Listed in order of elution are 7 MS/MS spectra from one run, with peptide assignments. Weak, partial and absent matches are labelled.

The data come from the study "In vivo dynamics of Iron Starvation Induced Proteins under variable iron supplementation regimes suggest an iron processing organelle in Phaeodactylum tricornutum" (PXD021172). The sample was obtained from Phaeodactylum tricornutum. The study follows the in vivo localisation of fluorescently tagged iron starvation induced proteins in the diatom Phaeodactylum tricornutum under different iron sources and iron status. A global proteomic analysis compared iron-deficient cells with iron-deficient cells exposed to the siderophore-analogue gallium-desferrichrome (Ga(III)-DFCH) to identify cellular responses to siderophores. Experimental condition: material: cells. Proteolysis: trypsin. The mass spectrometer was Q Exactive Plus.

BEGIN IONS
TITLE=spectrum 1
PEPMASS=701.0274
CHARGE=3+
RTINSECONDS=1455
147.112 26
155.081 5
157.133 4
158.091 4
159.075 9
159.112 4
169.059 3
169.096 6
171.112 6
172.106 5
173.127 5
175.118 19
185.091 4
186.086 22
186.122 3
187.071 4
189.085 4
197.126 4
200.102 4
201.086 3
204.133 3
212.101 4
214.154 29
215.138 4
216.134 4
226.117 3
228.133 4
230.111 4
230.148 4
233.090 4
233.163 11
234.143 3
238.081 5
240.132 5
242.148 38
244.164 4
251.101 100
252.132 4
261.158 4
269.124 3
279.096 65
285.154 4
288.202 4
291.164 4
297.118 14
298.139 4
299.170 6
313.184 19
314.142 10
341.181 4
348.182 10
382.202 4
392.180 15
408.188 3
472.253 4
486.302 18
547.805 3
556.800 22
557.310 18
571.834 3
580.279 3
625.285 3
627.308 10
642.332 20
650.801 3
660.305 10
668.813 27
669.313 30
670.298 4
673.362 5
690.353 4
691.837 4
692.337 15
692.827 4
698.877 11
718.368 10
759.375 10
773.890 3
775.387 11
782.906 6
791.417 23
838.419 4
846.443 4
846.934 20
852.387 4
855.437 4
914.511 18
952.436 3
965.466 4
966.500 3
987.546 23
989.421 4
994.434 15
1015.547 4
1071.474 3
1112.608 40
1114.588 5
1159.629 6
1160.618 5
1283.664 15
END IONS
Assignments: y1 at 147.112, y4 at 486.302, y8 at 914.511, y9 at 1015.547, y10 at 1112.608, y10(2+) at 556.800, y12 at 1283.664, y12(2+) at 642.332, y13(2+) at 698.877, y15(2+) at 791.417, y16(2+) at 855.437, b2 at 279.096, b3 at 392.180, y10-H2O(2+) at 547.805, y15-NH3(2+) at 782.906, y16-H2O(2+) at 846.443, y16-NH3(2+) at 846.934, a2 at 251.101, int(QG-CO) at 158.091, int(TG) at 159.075, int(IG) at 171.112, int(QG) at 186.086, int(NP) at 212.101, int(LQ-CO) at 214.154, int(TGA) at 230.111, int(LQ) at 242.148, int(GNP) at 269.124, int(IGN) at 285.154, int(LQG) at 299.170, int(QGQ) at 314.142, int(PTGAD(cam)K) at 627.308
Putative IDs:
* DYLQGQIGNPTGAD(cam)KPNKK: toss-up, 55%
* DYLQGQIGNPTGADK(cam)PNKK: long shot, 15%

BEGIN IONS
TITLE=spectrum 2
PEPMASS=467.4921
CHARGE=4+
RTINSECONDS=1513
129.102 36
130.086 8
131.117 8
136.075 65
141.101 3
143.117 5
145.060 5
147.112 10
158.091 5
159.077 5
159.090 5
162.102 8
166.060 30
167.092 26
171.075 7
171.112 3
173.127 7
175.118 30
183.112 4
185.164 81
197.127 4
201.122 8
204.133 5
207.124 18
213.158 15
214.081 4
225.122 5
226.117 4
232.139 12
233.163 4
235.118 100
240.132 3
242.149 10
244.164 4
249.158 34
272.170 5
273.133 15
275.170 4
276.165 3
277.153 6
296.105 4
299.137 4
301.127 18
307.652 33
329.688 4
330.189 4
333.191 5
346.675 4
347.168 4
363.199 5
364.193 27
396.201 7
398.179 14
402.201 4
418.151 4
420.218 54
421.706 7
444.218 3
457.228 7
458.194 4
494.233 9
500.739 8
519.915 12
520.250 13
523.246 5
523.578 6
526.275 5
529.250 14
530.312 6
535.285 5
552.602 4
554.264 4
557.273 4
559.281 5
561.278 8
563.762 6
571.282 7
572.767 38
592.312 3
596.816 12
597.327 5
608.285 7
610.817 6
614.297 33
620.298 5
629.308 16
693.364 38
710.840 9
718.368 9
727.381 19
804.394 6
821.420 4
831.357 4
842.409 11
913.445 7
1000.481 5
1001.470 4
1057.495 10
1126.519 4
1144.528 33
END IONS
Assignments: y1 at 175.118, y2 at 276.165, y3 at 363.199, y4 at 420.218, y5 at 614.297, y5(2+) at 307.652, y6 at 727.381, y6(2+) at 364.193, y7 at 842.409, y7(2+) at 421.706, y8 at 913.445, y8(2+) at 457.228, y9 at 1000.481, y9(2+) at 500.739, y10 at 1057.495, y10(2+) at 529.250, y11 at 1144.528, y11(2+) at 572.767, y12(2+) at 629.308, y13(2+) at 710.840, y14(3+) at 519.915, b2 at 213.158, y1-NH3 at 158.091, y5-NH3(2+) at 299.137, y10-H2O(2+) at 520.250, y11-H2O at 1126.519, y11-H2O(2+) at 563.762, y12-H2O(2+) at 620.298, a2 at 185.164, int(SG) at 145.060, int(SA) at 159.077, int(IS-CO) at 173.127, int(IS-H2O) at 183.112, int(VP) at 197.127, int(IS) at 201.122, int(PH-CO) at 207.124, int(PH) at 235.118, int(YI-CO) at 249.158, int(HY-CO) at 273.133, int(YI) at 277.153, int(HY) at 301.127, int(PHY) at 398.179, int(ADLH(cam)) at 494.233, immonium Y at 136.075
Putative IDs:
* LVPHYISGSADLH(cam)GSTR: very likely, 90%
Theoretical neutral mass: 1865.9384 Da
Precursor error: +0.5 ppm
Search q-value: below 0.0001
Order not shown by the fragments: L1-V2

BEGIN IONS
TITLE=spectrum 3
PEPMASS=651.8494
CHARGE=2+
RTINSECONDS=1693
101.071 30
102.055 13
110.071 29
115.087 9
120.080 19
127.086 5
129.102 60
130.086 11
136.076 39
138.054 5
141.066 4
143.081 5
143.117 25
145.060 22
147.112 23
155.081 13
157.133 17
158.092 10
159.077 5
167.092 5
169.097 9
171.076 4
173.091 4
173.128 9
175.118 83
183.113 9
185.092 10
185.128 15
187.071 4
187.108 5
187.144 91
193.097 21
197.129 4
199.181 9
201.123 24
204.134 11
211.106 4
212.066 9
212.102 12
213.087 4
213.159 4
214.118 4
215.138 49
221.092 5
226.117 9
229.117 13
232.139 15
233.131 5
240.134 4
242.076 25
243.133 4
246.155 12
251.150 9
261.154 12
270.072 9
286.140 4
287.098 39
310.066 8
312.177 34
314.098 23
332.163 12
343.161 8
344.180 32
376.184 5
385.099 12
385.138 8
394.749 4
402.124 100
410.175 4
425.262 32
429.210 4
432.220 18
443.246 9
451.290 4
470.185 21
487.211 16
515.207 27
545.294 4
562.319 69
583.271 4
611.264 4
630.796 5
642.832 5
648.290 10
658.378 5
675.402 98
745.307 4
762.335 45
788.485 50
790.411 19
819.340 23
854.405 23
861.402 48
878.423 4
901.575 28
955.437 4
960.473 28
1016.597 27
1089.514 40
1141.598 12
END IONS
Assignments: y1 at 175.118, y2 at 312.177, y3 at 425.262, y4 at 562.319, y5 at 675.402, y6 at 788.485, y6(2+) at 394.749, y7 at 901.575, y7(2+) at 451.290, y8 at 1016.597, b2 at 287.098, b3 at 402.124, b4 at 515.207, y1-NH3 at 158.092, y4-NH3 at 545.294, y5-NH3 at 658.378, b2-NH3 at 270.072, b3-NH3 at 385.099, b5-NH3 at 611.264, b7-NH3 at 861.402, a1 at 145.060, a4 at 487.211, int(DL-CO) at 201.123, int(DL) at 229.117, int(LH) at 251.150, int(NDL) at 343.161, immonium H at 110.071
Putative IDs:
* D(cam)NDLILHLHR: toss-up, 50%
* (cam)-DNDLILHLHR: long shot, 15%

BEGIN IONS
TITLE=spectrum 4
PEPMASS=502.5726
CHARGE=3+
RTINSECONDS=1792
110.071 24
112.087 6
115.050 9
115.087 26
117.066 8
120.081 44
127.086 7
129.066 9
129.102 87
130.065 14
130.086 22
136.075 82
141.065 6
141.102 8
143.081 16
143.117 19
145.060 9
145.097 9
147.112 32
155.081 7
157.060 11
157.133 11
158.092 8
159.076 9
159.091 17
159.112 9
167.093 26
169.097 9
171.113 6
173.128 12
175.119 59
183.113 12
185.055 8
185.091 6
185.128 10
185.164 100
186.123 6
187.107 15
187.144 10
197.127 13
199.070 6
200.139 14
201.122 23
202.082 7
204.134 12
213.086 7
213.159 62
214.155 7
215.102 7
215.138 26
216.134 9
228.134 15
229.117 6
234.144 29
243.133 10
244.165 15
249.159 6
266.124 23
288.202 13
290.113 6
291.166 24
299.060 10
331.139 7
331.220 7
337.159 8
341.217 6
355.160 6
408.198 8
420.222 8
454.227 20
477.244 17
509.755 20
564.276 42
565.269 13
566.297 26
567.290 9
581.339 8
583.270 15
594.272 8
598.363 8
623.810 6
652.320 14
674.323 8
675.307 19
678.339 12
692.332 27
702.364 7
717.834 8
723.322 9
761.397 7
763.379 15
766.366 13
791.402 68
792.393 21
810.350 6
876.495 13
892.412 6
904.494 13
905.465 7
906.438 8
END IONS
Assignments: y1 at 147.112, y2 at 234.144, y3 at 291.166, y4 at 454.227, y5 at 583.270, y12(2+) at 717.834, b2 at 143.081, b4 at 408.198, b5 at 594.272, b6 at 723.322, b7 at 810.350, y1-H2O at 129.102, y1-NH3 at 130.086, y2-H2O at 216.134, y6-H2O at 678.339, y7-NH3 at 766.366, a2 at 115.087, a3 at 186.123, int(AAH(cam)) at 337.159, immonium H at 110.071, immonium Y at 136.075, immonium W at 159.091
Putative IDs:
* AAAH(cam)WESLEYGSK: likely, 65%

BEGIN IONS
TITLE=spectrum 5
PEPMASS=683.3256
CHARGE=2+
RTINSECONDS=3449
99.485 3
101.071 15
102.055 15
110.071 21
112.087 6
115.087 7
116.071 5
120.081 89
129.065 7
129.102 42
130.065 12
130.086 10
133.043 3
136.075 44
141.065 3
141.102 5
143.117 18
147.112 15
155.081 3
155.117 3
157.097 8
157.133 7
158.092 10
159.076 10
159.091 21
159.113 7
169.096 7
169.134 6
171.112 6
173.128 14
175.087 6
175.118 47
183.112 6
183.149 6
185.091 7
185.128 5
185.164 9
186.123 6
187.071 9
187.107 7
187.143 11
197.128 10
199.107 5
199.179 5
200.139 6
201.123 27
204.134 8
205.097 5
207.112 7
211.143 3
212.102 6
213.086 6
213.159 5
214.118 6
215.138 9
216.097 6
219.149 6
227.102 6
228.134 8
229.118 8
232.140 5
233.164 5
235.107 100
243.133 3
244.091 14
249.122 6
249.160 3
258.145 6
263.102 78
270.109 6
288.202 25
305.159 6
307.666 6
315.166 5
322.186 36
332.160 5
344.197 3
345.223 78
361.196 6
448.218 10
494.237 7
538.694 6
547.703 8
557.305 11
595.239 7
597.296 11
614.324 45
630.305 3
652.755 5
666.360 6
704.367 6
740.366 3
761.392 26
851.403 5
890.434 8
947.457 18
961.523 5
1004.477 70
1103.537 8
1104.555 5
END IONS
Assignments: y1 at 175.118, y2 at 288.202, y5 at 614.324, y6 at 761.392, y7 at 890.434, y8 at 947.457, y9 at 1004.477, y10 at 1103.537, b2 at 263.102, y1-NH3 at 158.092, y5-NH3 at 597.296, a2 at 235.107, int(VGG) at 214.118, int(GGE) at 244.091, immonium E at 102.055, immonium R-NH3 at 112.087, immonium F at 120.081
Putative IDs:
* DFVGGEFPGD(cam)LR: likely, 70%

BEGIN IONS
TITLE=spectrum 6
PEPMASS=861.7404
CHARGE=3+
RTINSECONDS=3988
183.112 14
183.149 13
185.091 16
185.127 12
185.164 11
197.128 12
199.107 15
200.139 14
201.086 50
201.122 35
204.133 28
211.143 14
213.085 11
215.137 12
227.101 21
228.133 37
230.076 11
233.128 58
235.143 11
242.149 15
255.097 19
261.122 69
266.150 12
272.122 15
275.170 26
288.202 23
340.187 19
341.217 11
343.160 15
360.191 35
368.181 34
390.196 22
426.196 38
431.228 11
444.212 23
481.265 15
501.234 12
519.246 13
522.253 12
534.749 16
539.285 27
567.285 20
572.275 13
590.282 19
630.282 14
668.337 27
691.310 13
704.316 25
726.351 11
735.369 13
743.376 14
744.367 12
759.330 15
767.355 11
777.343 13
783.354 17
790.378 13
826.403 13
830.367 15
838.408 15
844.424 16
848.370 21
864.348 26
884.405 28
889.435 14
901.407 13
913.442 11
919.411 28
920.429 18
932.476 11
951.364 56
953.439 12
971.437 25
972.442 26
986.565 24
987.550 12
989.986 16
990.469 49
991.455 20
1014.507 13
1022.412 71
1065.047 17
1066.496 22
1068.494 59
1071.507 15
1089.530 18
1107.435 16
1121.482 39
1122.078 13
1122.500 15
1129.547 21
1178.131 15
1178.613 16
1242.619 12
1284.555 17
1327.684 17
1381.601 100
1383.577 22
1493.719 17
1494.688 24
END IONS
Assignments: no ion series assigned
Putative IDs: none found

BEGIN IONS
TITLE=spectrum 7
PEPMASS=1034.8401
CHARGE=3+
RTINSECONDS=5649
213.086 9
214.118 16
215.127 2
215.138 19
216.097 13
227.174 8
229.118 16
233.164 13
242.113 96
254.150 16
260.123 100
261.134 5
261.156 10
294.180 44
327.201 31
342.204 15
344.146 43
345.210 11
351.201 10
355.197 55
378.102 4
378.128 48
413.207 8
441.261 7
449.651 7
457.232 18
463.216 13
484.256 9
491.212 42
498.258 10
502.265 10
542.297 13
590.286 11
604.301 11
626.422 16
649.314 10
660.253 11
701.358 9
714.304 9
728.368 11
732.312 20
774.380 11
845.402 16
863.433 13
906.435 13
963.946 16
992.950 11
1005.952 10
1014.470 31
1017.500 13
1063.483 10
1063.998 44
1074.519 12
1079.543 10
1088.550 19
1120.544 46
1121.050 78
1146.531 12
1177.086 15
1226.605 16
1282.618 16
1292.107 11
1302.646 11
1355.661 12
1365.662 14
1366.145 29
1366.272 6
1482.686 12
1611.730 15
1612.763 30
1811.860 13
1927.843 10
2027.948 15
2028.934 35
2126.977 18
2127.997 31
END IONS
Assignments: y2 at 294.180, y4 at 542.297, y8 at 1017.500, y9 at 1088.550, y10 at 1282.618, y12 at 1482.686, y13 at 1611.730, y15 at 1811.860, y15(2+) at 906.435, y16(2+) at 963.946, y17 at 2027.948, y17(2+) at 1014.470, y18 at 2126.977, y18(2+) at 1063.998, y19(2+) at 1120.544, y20(2+) at 1177.086, y22(2+) at 1292.107, y23(2+) at 1365.662, b3 at 260.123, y17-NH3(2+) at 1005.952, b3-H2O at 242.113, b4-H2O at 355.197, b5-H2O at 502.265, b7-H2O at 732.312, b8-H2O at 845.402, int(TL) at 215.138, int(II) at 227.174, int(DI) at 229.118, int(DII) at 342.204, int(DDI) at 344.146, int(FDD) at 378.128, int(LFDD) at 491.212, y19(2+) M+1 at 1121.050, y17 M+1 at 2028.934, y18 M+1 at 2127.997
Putative IDs:
* TGTLFDDIIVTDSLEEAH(cam)AFAQETFFK: toss-up, 60%
* TGTLFDDIIVTDSLEEAHAFAQE(cam)TFFK: long shot, 10%